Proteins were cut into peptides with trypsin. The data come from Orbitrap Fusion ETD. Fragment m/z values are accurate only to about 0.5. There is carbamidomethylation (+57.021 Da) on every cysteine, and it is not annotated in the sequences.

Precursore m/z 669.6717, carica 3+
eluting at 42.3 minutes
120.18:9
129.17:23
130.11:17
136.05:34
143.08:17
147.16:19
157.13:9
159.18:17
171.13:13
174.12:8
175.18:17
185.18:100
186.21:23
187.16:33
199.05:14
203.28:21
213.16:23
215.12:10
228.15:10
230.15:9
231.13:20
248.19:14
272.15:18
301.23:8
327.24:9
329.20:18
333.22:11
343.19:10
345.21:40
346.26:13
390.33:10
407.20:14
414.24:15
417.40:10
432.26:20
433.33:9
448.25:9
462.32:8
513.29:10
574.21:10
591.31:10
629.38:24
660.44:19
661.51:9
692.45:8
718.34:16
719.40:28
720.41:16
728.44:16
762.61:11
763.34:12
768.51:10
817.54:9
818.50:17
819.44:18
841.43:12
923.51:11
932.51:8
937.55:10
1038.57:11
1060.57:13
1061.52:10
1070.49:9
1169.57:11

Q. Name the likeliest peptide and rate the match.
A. VIDGVGFQMHNTYLSPTK
Reliability: near certain, 99%

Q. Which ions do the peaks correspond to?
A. {"y1": 147.16, "y2": 248.19, "y3": 345.21, "y4": 432.26, "y8": 923.51, "y8^2": 462.32, "y9": 1060.57, "y13^2": 762.61, "b2": 213.16, "y1-18": 129.17, "y2-18": 230.15, "y2-17": 231.13, "y3-18": 327.24, "y4-18": 414.24, "a2": 185.18, "y11^2 or a7": 660.44, "Imm-F": 120.18, "Imm-Y": 136.05, "y9+i": 1061.52}

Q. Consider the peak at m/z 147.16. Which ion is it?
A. m/z 147.16 corresponds to y1, i.e. the last residue (K), charge 1+.

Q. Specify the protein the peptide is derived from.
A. Beta-xylanase (NU08_4555, A0A444VS20, Flavobacterium anhuiense), residues 333 to 350.